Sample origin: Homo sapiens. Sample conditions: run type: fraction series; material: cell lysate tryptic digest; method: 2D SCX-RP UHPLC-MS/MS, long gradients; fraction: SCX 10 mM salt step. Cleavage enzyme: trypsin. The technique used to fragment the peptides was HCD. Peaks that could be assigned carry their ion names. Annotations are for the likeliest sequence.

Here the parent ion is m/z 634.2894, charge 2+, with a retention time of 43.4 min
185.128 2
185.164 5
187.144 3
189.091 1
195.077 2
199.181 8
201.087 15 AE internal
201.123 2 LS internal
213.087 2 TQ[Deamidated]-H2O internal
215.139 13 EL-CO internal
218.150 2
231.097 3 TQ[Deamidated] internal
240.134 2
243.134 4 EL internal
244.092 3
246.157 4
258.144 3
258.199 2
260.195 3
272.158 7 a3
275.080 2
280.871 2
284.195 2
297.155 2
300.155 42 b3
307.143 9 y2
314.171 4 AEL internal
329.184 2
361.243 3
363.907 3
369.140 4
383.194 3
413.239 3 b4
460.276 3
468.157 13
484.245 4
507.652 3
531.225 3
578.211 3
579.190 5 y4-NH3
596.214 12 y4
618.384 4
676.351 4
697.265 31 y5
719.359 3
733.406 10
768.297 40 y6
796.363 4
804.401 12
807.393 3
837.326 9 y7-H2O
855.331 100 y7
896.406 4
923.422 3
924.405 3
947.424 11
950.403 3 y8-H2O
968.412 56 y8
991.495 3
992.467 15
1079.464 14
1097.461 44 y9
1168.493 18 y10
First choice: VAELSATQ[Deamidated]C[Carbamidomethyl]C[Carbamidomethyl]K
Reliability: 99%
Mods: deamidation on Q8, carbamidomethylation on C9 and carbamidomethylation on C10
Theoretical neutral mass: 1266.5584 Da
Mass error: +4.6 ppm
From protein: DDB1- and CUL4-associated factor 8 (DCAF8, Q5TAQ9)
Organism: Homo sapiens